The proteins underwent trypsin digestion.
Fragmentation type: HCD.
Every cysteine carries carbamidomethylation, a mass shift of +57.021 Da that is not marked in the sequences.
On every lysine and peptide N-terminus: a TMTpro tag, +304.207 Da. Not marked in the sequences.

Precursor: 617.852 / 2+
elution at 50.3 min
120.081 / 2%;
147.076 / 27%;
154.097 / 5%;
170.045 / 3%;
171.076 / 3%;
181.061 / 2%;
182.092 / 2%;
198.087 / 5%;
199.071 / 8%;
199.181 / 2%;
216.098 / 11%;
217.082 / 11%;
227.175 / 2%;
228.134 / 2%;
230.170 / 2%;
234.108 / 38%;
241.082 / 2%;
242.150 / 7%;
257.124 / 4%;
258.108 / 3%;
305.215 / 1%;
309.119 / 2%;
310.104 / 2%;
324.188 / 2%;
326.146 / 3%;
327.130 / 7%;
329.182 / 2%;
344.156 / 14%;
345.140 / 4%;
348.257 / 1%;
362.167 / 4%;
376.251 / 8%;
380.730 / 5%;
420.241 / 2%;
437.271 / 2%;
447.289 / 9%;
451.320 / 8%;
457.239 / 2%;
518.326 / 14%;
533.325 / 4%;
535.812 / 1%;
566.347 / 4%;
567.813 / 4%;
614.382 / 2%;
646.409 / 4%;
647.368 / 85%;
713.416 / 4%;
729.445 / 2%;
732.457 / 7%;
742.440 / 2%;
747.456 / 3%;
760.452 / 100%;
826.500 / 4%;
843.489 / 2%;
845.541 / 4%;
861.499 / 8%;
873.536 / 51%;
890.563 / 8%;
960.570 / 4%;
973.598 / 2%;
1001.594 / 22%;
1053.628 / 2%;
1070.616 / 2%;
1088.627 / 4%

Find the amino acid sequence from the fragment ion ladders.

The neutral mass of the precursor (m/z 617.852, 2+) is 1233.689 Da.

The y series goes from the C-terminus, and its starting value is water plus a proton (19.018):
y1 147.076: +128.058 = Q
y2 234.108: +87.032 = S
y3 362.167: +128.059 = Q
From the end of the y ladder to the whole peptide (MH+): 872.53 = a gap (residues unknown)

b series, reading in from the N-terminus, initial value a proton (1.007):
b1 376.251: +375.244 = A with the terminal +304.21
b2 447.289: +71.038 = A
b3 518.326: +71.037 = A
b4 647.368: +129.042 = E
b5 760.452: +113.084 = L/I
b6 873.536: +113.084 = L/I
b7 1001.594: +128.058 = Q
b8 1088.627: +87.033 = S
Remaining mass between the last b ion and MH+ - H2O: 128.06 = Q

It matches AAAELLQSQ, which is 1233.689 Da by calculation. Telling L from I takes more than these masses.

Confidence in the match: 0.99
Fragment annotation:
147.076 → y1
199.181 → int LL-CO
216.098 → y2-H2O
217.082 → y2-NH3
227.175 → int LL
234.108 → y2
242.150 → int LQ
305.215 → cleaved tag
329.182 → int LQS
344.156 → y3-H2O
345.140 → y3-NH3
348.257 → a1
362.167 → y3
376.251 → b1
447.289 → b2
457.239 → y4-H2O
518.326 → b3
647.368 → b4
732.457 → a5
742.440 → b5-H2O
760.452 → b5
845.541 → a6
873.536 → b6
973.598 → a7
1001.594 → b7
1070.616 → b8-H2O
1088.627 → b8